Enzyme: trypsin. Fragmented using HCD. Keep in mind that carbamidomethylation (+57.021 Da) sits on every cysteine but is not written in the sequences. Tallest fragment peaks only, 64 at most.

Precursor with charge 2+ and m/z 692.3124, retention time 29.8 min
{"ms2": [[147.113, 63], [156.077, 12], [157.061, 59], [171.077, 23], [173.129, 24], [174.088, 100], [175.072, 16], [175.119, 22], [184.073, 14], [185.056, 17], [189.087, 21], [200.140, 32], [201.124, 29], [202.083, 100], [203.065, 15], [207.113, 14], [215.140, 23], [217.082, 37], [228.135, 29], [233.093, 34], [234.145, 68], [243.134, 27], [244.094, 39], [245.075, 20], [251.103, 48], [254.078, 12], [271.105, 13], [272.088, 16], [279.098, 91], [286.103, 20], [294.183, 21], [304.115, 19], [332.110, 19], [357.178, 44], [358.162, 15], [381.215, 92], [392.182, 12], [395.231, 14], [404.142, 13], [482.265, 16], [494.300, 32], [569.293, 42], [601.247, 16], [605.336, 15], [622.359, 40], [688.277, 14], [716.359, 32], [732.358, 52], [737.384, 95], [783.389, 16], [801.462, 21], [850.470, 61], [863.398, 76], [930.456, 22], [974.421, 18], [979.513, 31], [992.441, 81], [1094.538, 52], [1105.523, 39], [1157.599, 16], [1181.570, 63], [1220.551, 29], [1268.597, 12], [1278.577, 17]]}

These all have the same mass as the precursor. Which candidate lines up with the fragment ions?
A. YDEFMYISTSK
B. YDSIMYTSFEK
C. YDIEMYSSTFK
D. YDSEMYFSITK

Choose C, YDIEMYSSTFK. The b and y ion matches total 5 for A, 4 for B, 12 for C and 4 for D.

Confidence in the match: 0.99
Fragment ions:
147.11  y1
251.10  a2
279.10  b2
294.18  y2
358.16  int. DIE
392.18  b3
395.23  y3
482.27  y4
569.29  y5
732.36  y6
863.40  y7
992.44  y8
1105.52  y9
1220.55  y10
Probable second peptide in the scan: NSSDEIDQIFSK (2+), giving b2 202.08, y2 234.15, y3 381.22, b4 404.14, y4 494.30, y5 622.36, y6 737.38, y7 850.47, y8 979.51, y9 1094.54, y10 1181.57, y11 1268.60